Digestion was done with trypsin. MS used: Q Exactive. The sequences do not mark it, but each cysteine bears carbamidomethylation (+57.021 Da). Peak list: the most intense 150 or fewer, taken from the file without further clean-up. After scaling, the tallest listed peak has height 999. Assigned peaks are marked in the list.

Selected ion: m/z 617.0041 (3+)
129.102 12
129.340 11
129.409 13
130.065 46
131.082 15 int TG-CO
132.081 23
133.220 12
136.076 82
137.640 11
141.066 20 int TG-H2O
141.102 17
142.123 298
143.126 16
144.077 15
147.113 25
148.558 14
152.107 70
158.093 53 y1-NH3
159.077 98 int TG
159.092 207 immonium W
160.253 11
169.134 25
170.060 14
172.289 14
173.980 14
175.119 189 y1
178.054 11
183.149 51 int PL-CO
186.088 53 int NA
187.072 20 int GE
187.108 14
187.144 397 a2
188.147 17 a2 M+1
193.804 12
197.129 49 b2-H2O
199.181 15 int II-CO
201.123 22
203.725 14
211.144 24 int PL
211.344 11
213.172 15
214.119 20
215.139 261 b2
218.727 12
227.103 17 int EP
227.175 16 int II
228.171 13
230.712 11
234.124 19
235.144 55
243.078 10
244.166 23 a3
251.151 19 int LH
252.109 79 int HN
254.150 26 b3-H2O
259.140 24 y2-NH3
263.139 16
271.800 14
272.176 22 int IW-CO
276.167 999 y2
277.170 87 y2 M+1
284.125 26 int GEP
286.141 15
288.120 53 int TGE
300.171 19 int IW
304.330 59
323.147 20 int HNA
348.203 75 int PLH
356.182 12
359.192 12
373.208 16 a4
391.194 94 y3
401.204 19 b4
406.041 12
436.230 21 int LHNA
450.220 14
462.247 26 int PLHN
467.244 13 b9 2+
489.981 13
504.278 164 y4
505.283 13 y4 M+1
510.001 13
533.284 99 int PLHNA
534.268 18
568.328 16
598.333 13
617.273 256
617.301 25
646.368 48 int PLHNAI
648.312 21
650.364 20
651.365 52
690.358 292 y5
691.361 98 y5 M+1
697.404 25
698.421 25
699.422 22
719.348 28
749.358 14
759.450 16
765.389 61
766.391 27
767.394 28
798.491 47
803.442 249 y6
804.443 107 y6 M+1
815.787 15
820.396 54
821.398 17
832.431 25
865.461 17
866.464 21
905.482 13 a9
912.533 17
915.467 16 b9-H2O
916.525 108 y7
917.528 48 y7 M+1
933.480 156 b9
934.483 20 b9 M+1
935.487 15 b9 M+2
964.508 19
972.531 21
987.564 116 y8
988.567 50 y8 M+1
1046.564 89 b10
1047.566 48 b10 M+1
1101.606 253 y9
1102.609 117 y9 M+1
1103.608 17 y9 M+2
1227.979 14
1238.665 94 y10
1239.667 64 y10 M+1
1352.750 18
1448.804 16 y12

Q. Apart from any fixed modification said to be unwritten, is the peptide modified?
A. No.

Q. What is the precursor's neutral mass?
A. That works out to 1847.990 Da: (m/z − 1.00728) × 3.

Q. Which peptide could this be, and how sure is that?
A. ITGEPLHNAIIWLDTR
ID confidence: near certain
Also possible: -

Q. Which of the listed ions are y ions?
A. y1, y2, y3, y4, y5, y6, y7, y8, y9, y10 and y12.

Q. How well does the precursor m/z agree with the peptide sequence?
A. Error in ppm: +0.6 (calculated m/z 617.0037).